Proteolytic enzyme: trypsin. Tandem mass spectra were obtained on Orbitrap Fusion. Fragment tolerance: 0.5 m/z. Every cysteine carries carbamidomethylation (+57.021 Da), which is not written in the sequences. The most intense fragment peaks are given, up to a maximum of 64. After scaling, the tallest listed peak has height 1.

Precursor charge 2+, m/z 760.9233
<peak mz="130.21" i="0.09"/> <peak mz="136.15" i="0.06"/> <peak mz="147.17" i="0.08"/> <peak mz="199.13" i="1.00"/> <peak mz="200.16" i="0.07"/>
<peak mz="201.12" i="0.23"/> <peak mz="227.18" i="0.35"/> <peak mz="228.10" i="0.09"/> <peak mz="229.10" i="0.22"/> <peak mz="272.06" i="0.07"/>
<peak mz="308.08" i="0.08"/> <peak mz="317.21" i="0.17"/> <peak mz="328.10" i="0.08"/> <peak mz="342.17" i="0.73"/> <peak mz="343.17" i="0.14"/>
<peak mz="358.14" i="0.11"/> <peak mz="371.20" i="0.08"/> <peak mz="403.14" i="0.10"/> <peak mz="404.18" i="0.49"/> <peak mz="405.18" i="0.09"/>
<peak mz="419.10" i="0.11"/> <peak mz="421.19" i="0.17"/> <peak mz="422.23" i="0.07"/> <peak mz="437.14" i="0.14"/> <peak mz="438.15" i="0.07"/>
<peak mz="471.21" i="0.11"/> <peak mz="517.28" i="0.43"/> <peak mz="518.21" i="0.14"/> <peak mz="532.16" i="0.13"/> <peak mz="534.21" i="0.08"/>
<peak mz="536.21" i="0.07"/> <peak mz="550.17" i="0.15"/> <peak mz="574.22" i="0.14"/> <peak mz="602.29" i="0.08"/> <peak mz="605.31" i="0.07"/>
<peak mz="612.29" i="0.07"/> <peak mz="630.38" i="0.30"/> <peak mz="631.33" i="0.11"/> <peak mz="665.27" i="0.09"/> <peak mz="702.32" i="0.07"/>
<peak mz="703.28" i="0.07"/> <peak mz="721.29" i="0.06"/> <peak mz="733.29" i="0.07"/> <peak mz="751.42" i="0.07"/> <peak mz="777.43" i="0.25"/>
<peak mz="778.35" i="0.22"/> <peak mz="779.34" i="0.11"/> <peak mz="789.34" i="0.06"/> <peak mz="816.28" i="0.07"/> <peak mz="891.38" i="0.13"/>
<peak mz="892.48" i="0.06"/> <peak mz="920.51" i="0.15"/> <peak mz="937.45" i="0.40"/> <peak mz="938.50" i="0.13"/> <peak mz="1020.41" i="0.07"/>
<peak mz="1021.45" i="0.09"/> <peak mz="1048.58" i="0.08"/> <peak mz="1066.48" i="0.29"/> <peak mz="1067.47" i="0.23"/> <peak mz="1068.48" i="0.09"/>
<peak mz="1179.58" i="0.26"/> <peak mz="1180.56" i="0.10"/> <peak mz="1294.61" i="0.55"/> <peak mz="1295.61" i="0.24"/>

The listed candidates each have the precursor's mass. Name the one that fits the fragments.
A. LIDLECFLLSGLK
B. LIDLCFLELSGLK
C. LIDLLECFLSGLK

Which one? A, LIDLECFLLSGLK.

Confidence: high, 99%
Fragment ions: 147.17 (y1+) | 317.21 (y3+) | 404.18 (y4+) | 517.28 (y5+) | 630.38 (y6+) | 777.43 (y7+) | 937.45 (y8+) | 1066.48 (y9+) | 534.21 (y9++) | 1179.58 (y10+) | 1294.61 (y11+) | 227.18 (b2+) | 342.17 (b3+) | 891.38 (b7+) | 612.29 (y6-H2O+) | 920.51 (y8-NH3+) | 1048.58 (y9-H2O+) | 437.14 (b4-H2O+) | 199.13 (a2+) | 405.18 (y4+ 13C) | 518.21 (y5+ 13C) | 631.33 (y6+ 13C) | 892.48 (b7+ 13C) | 938.50 (y8+ 13C) | 1067.47 (y9+ 13C) | 1180.56 (y10+ 13C) | 1295.61 (y11+ 13C)